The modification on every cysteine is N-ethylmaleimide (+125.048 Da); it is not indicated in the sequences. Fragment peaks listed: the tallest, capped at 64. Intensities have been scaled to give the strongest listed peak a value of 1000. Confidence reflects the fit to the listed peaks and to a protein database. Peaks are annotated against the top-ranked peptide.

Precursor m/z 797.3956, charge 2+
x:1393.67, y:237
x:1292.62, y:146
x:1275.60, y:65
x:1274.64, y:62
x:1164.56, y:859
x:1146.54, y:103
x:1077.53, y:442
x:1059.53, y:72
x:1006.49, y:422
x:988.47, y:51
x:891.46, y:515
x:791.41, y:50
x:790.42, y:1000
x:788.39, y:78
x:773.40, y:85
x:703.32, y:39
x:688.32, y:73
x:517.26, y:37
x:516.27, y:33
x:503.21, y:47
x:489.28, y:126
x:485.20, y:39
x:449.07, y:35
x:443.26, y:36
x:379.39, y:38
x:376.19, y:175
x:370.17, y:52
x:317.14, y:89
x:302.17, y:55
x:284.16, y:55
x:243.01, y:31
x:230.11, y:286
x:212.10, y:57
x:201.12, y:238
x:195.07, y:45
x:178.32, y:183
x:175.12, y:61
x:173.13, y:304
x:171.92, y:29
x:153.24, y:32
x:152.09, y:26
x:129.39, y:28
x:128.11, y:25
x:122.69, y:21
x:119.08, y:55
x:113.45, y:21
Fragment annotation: y1 175.12, y3 376.19, y4 489.28, y7 790.42, y8 891.46, y9 1006.49, y10 1077.53, y11 1164.56, y12 1292.62, y13 1393.67, b2 201.12, b3 302.17, b5 517.26, b7 703.32, y7-17 773.40, y9-18 988.47, y10-18 1059.53, y11-18 1146.54, y12-17 1275.60, b3-18 284.16, a2 173.13, precursor-18(2+) 788.39, internal TQ-18 212.10, internal TQ 230.11, internal TQS 317.14
Candidate sequences:
- TVTQSADTPGFISNR: almost certain
PTMs: none; Chemical formula: C67H108N20O25; Mass error: -1.8 ppm; Intensity explained: 85%; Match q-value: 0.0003; Order taken from the database: T1-V2, P9-F11, S13-N14

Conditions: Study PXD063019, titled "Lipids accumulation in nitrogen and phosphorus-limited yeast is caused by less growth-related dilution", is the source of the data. The study's record names Yarrowia lipolytica and Rhodotorula toruloides. The study tests whether lipid accumulation in nitrogen- or phosphorus-limited oleaginous yeasts comes from higher lipid biosynthetic flux or from less dilution by growth, using 13C-glucose tracing and quantitative proteomics in Rhodotorula toruloides and Yarrowia lipolytica. These runs are label-free, absolute-quantification proteomics of R. toruloides lysate spiked with the UPS2 standard and fractionated by reverse-phase HPLC. Conditions of this sample: strain: IFO0880; material: cells; method: label-free data-dependent acquisition, Orbitrap Fusion Lumos. Digestion protease: trypsin. Peptide fragmentation: HCD.